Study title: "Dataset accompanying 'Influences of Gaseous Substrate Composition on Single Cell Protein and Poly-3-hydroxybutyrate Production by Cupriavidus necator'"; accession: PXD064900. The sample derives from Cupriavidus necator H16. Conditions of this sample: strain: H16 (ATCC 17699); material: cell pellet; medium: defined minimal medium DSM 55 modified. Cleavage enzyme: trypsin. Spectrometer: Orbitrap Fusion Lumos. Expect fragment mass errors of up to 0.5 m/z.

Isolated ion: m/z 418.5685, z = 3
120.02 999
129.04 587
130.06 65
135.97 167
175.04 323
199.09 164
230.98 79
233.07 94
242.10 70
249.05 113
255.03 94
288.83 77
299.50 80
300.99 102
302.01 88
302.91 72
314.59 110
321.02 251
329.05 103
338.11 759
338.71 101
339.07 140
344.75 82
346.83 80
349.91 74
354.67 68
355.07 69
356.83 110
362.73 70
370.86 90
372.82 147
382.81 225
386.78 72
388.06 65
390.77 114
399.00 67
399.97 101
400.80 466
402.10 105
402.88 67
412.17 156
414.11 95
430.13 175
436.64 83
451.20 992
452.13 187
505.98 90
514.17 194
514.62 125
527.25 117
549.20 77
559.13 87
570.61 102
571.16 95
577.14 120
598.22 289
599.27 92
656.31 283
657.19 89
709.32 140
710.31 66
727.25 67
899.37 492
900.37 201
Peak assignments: 175.04 = y1, 338.11 = y2, 451.20 = y3, 598.22 = y4, 727.25 = y5, 899.37 = y7, 514.17 = y8²⁺, 570.61 = y9²⁺, 412.17 = b4, 527.25 = b5, 656.31 = b6, 402.10 = b7²⁺, 709.32 = y5-H2O, 199.09 = a2, 120.02 = imm(F), 135.97 = imm(Y), 452.13 = y3 isotope, 599.27 = y4 isotope, 657.19 = b6 isotope, 900.37 = y7 isotope
Peptide candidates:
1) LLKGDEFLYR - secure
Modifications: none
Molecular formula: C59H92N14O16
Share of listed intensity explained: 53%
Bonds covered: 9 of 9
Organism: Cupriavidus necator
Observed mass: 1252.684 Da
Order not shown by the fragments: none